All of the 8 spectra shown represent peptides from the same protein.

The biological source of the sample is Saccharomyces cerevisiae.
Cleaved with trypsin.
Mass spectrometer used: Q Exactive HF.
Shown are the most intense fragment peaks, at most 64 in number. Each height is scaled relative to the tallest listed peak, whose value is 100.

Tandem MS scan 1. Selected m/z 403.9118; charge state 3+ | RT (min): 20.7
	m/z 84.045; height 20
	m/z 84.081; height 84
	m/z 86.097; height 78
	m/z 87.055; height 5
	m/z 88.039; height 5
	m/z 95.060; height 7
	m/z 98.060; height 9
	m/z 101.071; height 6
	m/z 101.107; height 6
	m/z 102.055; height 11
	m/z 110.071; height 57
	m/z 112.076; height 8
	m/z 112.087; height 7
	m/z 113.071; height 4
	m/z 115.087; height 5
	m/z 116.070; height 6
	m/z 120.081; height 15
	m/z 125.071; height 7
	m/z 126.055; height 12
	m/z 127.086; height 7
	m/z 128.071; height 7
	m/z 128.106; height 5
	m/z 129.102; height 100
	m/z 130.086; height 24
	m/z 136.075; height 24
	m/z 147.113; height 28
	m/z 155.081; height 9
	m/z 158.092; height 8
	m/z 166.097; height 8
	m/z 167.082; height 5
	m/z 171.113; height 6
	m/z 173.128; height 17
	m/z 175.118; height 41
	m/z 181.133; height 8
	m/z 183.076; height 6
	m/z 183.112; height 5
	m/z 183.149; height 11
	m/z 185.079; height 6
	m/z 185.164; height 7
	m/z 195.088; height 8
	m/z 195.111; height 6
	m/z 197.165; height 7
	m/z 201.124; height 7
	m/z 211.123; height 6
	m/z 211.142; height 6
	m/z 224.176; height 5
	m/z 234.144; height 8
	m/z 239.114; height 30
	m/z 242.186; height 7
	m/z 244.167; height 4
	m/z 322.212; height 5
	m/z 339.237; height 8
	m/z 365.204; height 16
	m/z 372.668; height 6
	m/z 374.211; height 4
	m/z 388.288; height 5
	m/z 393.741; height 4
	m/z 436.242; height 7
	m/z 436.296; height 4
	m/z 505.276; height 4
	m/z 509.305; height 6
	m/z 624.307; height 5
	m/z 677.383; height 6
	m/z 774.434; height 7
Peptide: KLPPPSSDLKK
Confidence: 0.99
Explained peaks: {"147.113": "y1", "388.288": "y3", "677.383": "y6", "774.434": "y7", "436.242": "y8^2+", "242.186": "b2", "339.237": "b3", "436.296": "b4", "129.102": "y1-H2O", "130.086": "y1-NH3", "224.176": "b2-H2O", "322.212": "b3-NH3", "101.107": "a1", "84.081": "immonium K-NH3", "86.097": "immonium L/I", "88.039": "immonium D"}

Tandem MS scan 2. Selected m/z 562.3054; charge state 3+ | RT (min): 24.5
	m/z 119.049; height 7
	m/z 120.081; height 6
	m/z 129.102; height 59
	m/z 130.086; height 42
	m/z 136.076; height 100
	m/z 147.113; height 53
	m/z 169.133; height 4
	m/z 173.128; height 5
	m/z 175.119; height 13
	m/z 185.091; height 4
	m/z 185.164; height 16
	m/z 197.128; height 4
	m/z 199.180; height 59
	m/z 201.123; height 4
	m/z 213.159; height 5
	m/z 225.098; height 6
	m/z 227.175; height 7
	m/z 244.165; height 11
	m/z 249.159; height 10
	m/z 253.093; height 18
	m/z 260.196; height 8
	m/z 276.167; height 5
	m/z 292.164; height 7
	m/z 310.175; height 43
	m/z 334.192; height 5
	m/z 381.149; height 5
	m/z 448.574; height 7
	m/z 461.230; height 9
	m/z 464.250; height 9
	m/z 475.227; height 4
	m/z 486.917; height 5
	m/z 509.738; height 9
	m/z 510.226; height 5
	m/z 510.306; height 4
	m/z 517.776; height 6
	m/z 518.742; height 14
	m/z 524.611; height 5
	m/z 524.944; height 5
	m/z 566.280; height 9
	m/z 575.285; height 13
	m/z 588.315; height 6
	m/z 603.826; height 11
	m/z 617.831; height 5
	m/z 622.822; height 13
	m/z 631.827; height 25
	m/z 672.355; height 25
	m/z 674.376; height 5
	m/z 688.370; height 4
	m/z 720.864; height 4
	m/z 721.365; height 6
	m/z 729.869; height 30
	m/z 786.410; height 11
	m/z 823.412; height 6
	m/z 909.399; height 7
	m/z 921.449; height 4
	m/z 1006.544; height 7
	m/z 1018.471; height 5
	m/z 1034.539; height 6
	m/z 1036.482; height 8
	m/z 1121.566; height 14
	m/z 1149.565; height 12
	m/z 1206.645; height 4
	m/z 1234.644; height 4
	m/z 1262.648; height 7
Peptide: LIDHQVRPSESIYK
Confidence: 0.99
Explained peaks: {"147.113": "y1", "310.175": "y2", "823.412": "y7", "1206.645": "y10", "603.826": "y10^2+", "672.355": "y11^2+", "448.574": "y11^3+", "729.869": "y12^2+", "486.917": "y12^3+", "786.410": "y13^2+", "524.611": "y13^3+", "227.175": "b2", "588.315": "b10^2+", "1262.648": "b11", "631.827": "b11^2+", "688.370": "b12^2+", "129.102": "y1-H2O", "130.086": "y1-NH3", "292.164": "y2-H2O", "720.864": "y12-H2O^2+", "622.822": "b11-H2O^2+", "199.180": "a2", "1234.644": "a11", "173.128": "internal SI-CO", "185.091": "internal PS", "201.123": "internal SI", "225.098": "internal DH-CO", "253.093": "internal DH", "381.149": "internal DHQ", "136.076": "immonium Y", "524.944": "y13^3+ M+1", "721.365": "y12-H2O^2+ M+1"}

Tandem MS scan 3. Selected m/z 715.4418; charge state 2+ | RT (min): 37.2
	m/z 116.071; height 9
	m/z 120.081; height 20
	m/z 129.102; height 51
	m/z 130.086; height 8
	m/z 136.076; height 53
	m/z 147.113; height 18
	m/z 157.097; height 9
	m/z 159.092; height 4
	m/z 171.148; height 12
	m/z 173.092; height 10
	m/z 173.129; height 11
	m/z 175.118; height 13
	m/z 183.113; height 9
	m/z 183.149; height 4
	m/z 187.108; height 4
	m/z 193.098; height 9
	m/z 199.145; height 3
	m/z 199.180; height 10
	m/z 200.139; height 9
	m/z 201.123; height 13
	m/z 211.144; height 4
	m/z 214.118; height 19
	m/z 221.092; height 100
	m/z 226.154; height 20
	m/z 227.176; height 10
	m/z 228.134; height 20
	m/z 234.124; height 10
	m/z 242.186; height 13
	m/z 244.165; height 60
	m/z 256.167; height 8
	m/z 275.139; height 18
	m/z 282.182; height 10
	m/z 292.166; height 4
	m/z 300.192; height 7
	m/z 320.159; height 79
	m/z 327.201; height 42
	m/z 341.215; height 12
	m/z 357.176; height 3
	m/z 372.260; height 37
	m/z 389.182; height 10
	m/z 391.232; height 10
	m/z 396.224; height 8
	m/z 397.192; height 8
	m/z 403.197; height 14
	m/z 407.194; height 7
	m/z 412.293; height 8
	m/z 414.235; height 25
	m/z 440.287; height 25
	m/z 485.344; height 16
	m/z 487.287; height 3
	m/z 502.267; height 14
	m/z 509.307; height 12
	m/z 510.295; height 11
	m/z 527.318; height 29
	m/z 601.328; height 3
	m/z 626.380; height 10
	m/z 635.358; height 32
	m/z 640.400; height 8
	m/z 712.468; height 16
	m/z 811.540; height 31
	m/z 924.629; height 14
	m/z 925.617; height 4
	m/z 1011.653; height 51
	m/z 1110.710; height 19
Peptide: YGVVSIVNIIKPK
Confidence: 0.99
Explained peaks: {"147.113": "y1", "244.165": "y2", "372.260": "y3", "485.344": "y4", "712.468": "y6", "811.540": "y7", "924.629": "y8", "1011.653": "y9", "221.092": "b2", "320.159": "b3", "129.102": "y1-H2O", "130.086": "y1-NH3", "226.154": "y2-H2O", "601.328": "b6-H2O", "193.098": "a2", "292.166": "a3", "157.097": "internal GV", "171.148": "internal VV-CO", "173.129": "internal SI-CO", "183.113": "internal SI-H2O", "187.108": "internal VS", "199.145": "internal VV", "199.180": "internal II-CO", "200.139": "internal NI-CO", "201.123": "internal SI", "214.118": "internal VN", "227.176": "internal II", "228.134": "internal NI", "242.186": "internal IK", "256.167": "internal GVV", "282.182": "internal VSI-H2O", "300.192": "internal VSI", "327.201": "internal IVN", "341.215": "internal NII", "414.235": "internal SIVN", "440.287": "internal IVNI", "136.076": "immonium Y"}

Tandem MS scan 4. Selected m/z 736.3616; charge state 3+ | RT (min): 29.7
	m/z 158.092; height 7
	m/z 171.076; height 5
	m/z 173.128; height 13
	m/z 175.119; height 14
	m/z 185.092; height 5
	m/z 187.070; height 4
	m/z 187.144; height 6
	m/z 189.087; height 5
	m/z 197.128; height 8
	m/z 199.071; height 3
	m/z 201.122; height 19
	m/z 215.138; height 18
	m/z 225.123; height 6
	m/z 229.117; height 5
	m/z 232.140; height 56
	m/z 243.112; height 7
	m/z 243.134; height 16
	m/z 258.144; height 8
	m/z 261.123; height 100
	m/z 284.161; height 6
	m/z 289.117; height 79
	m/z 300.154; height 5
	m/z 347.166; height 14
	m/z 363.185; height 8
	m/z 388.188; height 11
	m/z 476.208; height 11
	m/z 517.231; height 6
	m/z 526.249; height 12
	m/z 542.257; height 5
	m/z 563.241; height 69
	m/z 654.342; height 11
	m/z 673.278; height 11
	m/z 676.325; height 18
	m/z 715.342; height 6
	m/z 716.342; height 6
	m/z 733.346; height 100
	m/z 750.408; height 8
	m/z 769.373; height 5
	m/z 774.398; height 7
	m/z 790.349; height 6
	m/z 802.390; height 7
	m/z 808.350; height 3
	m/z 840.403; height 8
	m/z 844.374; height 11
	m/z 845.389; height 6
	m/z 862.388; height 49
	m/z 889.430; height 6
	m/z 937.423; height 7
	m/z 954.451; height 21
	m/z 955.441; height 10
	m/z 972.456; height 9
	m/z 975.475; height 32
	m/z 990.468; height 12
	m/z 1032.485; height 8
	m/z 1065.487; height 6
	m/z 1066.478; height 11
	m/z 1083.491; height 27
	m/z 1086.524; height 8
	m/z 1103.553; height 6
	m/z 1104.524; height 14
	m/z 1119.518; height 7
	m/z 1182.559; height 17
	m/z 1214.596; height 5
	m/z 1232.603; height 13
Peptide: ISTESKQDTLELEGISEDGR
Confidence: 0.99
Explained peaks: {"175.119": "y1", "232.140": "y2", "347.166": "y3", "476.208": "y4", "563.241": "y5", "676.325": "y6", "733.346": "y7", "862.388": "y8", "975.475": "y9", "1104.524": "y10", "201.122": "b2", "774.398": "b7", "889.430": "b8", "990.468": "b9", "1103.553": "b10", "1232.603": "b11", "158.092": "y1-NH3", "715.342": "y7-H2O", "844.374": "y8-H2O", "284.161": "b3-H2O", "972.456": "b9-H2O", "1086.524": "b10-NH3", "1214.596": "b11-H2O", "173.128": "a2", "171.076": "internal ST-H2O", "187.070": "internal EG", "187.144": "internal TL-CO", "189.087": "internal ST", "197.128": "internal TL-H2O", "215.138": "internal TL", "225.123": "internal LE-H2O", "243.134": "internal LE", "258.144": "internal GIS", "300.154": "internal LEG"}

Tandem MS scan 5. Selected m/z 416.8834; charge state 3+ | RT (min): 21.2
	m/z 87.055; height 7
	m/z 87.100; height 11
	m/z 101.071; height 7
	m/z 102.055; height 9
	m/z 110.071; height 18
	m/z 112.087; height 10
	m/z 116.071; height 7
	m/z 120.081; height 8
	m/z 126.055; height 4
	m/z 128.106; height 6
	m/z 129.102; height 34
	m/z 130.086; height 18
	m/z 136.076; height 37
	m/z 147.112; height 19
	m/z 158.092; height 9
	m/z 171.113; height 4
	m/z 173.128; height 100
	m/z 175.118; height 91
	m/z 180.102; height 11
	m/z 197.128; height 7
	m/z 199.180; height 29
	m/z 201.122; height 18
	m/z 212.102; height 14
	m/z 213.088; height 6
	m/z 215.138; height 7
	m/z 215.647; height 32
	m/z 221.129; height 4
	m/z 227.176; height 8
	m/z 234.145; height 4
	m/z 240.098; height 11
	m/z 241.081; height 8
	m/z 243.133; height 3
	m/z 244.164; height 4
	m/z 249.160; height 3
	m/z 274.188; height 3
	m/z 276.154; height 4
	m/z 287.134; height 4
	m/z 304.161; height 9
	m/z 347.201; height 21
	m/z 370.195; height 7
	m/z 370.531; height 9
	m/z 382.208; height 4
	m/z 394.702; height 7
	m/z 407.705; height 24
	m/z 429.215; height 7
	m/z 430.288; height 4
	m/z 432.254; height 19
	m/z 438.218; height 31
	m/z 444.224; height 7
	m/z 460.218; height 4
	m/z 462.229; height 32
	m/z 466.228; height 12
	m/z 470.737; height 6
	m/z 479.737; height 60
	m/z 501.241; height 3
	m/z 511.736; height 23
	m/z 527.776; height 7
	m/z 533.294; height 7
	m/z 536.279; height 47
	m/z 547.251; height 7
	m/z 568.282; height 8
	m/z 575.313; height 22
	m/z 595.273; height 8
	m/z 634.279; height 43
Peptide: ILM[Oxidation]SNEDVRR
Confidence: 0.99
Explained peaks: {"175.118": "y1", "430.288": "y3", "215.647": "y3^2+", "394.702": "y6^2+", "438.218": "y7^2+", "511.736": "y8^2+", "568.282": "y9^2+", "227.176": "b2", "158.092": "y1-NH3", "429.215": "y7-H2O^2+", "479.737": "y8-CH4SO^2+", "536.279": "y9-CH4SO^2+", "199.180": "a2", "87.055": "immonium N", "102.055": "immonium E", "112.087": "immonium R-NH3"}

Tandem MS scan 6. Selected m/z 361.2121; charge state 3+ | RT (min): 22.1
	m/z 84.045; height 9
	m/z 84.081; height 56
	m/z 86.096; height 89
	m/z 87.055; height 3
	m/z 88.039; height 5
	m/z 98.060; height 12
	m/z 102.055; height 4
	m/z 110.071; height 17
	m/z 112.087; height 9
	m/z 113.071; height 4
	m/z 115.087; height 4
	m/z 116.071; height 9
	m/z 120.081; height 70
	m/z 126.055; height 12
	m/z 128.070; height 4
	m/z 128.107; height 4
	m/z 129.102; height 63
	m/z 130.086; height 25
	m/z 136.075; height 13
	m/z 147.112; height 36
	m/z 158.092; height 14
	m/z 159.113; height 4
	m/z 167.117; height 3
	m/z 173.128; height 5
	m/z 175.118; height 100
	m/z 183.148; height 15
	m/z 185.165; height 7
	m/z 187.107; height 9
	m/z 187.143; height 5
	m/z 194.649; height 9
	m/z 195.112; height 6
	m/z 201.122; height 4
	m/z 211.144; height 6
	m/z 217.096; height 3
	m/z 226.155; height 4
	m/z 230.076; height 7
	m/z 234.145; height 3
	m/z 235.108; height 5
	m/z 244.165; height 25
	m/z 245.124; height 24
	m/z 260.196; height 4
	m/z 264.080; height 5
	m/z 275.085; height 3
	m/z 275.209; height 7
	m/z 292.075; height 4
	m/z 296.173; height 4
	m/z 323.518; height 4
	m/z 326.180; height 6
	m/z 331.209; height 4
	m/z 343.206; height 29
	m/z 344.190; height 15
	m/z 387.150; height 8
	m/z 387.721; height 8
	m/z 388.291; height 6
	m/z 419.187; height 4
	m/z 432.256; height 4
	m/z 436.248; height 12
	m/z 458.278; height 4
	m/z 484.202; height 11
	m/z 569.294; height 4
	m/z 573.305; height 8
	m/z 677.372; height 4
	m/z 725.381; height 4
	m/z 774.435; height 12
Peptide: LPPPSSDLKK
Confidence: 0.99
Explained peaks: {"147.112": "y1", "275.209": "y2", "388.291": "y3", "194.649": "y3^2+", "774.435": "y7", "387.721": "y7^2+", "436.248": "y8^2+", "323.518": "y9^3+", "211.144": "b2", "129.102": "y1-H2O", "130.086": "y1-NH3", "183.148": "a2", "387.150": "internal PSSD", "484.202": "internal PPSSD", "84.081": "immonium K-NH3", "86.096": "immonium L/I", "88.039": "immonium D"}

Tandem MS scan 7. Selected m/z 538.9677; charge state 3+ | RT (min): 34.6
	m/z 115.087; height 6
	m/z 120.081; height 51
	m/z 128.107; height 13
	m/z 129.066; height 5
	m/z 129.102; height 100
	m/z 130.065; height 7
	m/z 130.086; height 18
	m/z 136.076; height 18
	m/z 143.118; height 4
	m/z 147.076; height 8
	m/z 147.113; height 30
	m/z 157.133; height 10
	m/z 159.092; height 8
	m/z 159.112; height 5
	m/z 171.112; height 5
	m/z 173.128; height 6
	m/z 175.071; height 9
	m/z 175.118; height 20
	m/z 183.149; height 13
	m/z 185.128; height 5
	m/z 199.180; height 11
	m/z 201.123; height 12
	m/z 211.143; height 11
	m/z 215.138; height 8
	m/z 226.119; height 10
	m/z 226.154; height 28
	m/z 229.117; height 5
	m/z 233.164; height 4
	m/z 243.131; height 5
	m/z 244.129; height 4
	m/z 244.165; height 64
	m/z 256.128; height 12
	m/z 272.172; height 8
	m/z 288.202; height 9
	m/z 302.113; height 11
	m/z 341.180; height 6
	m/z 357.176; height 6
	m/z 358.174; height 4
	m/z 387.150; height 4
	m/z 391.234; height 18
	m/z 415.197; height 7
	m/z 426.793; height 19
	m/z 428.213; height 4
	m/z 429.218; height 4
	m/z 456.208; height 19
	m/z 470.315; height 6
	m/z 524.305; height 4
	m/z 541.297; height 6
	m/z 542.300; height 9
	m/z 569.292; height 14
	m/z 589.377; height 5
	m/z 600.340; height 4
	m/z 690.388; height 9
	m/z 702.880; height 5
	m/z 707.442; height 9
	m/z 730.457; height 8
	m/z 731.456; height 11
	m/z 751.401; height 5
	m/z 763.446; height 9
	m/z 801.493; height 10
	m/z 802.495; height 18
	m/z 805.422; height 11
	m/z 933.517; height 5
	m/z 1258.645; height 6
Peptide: IPKDDIKDWIFPK
Confidence: 0.99
Explained peaks: {"147.113": "y1", "244.165": "y2", "391.234": "y3", "805.422": "y6", "933.517": "y7", "702.880": "y11^2+", "751.401": "y12^2+", "211.143": "b2", "569.292": "b5", "129.102": "y1-H2O", "130.086": "y1-NH3", "226.154": "y2-H2O", "1258.645": "y10-H2O", "183.149": "a2", "541.297": "a5", "341.180": "internal PKD", "415.197": "internal DWI", "456.208": "internal PKDD", "120.081": "immonium F", "159.092": "immonium W"}

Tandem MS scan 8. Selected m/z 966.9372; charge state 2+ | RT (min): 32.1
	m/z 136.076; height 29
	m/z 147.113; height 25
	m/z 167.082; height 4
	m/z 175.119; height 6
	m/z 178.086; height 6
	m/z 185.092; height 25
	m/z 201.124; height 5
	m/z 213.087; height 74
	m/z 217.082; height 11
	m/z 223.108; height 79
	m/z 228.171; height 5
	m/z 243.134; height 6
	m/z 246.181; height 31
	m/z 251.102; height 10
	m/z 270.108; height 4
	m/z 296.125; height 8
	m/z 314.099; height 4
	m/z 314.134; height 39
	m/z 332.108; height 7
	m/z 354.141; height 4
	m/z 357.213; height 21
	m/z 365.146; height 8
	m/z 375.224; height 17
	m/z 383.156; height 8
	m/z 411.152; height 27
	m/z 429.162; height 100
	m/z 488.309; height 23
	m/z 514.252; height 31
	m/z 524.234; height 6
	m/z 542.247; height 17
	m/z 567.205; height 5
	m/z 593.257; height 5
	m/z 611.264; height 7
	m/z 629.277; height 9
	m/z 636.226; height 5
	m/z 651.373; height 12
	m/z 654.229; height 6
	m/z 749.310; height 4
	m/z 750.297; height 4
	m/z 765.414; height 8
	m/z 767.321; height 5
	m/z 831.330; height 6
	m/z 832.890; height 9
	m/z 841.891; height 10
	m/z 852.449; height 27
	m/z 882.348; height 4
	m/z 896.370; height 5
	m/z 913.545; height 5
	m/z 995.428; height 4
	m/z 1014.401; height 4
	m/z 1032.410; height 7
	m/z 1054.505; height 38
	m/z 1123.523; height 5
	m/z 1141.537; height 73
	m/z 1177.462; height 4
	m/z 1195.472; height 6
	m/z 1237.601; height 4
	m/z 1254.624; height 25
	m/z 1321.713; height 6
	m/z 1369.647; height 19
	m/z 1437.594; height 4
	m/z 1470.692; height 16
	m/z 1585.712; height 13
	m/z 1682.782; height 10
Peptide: SYPDTDLSSDSNYLEVK
Confidence: 0.99
Explained peaks: {"147.113": "y1", "246.181": "y2", "375.224": "y3", "488.309": "y4", "651.373": "y5", "765.414": "y6", "852.449": "y7", "1054.505": "y9", "1141.537": "y10", "1254.624": "y11", "1369.647": "y12", "1470.692": "y13", "1585.712": "y14", "1682.782": "y15", "841.891": "y15^2+", "251.102": "b2", "228.171": "y2-H2O", "357.213": "y3-H2O", "1123.523": "y10-H2O", "1237.601": "y11-NH3", "832.890": "y15-H2O^2+", "223.108": "a2", "185.092": "internal PD-CO", "201.124": "internal LS", "213.087": "internal PD", "217.082": "internal DT", "243.134": "internal LE", "296.125": "internal PDT-H2O", "314.099": "internal DTD-H2O", "314.134": "internal PDT", "332.108": "internal DTD", "365.146": "internal SNY", "429.162": "internal PDTD", "542.247": "internal PDTDL", "629.277": "internal PDTDLS", "136.076": "immonium Y"}

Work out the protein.
Phosphatidylinositol 4,5-bisphosphate 5-phosphatase INP51 (INP51, P40559).

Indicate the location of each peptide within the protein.
SYPDTDLSSDSNYLEVK (49-65), LIDHQVRPSESIYK (100-113), ISTESKQDTLELEGISEDGR (251-270), YGVVSIVNIIKPK (338-350), IPKDDIKDWIFPK (540-552), ILMSNEDVRR (717-726), KLPPPSSDLKK (893-903), LPPPSSDLKK (894-903).

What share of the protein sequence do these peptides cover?
98 of 946 amino acid residues (10%).